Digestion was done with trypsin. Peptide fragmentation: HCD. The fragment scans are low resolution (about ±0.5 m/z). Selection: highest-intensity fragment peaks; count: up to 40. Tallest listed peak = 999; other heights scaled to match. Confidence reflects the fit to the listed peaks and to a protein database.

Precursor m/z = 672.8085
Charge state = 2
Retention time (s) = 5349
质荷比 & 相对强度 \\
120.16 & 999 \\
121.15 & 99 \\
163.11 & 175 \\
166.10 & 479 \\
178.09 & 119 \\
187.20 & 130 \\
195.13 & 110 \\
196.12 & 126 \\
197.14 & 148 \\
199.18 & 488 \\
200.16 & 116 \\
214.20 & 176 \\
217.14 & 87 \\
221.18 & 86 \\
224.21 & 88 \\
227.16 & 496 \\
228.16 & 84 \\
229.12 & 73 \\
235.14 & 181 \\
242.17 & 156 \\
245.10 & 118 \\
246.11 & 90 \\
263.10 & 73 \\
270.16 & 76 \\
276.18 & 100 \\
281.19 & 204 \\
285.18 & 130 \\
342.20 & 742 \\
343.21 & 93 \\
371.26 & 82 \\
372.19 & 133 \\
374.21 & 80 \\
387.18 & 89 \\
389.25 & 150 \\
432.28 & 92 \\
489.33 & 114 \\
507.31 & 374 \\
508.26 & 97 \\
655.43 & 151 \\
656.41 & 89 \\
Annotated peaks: y1 +F 166.10, y2 +D 281.19, y4 +PE 507.31, b2 +QL 242.17, b3 +F 389.25, y2-H2O 263.10, b2-H2O 224.21, b3-H2O 371.26, b3-NH3 372.19, a2 214.20, F immonium 120.16, y4 13C 508.26
Candidate peptides:
1. QLFSGGTFPEDF (confidence 85%)
2. something unlisted (confidence 15%)
Calculated mass: 1343.6034 Da; Precursor error: -0.7 ppm; Cleavages seen: 5 of 11; Measured neutral mass: 1343.602 Da; Cleavage: one end was not made by the enzyme; Order not fixed by the main ion series: Q1-L2, S4-F8, P9-E10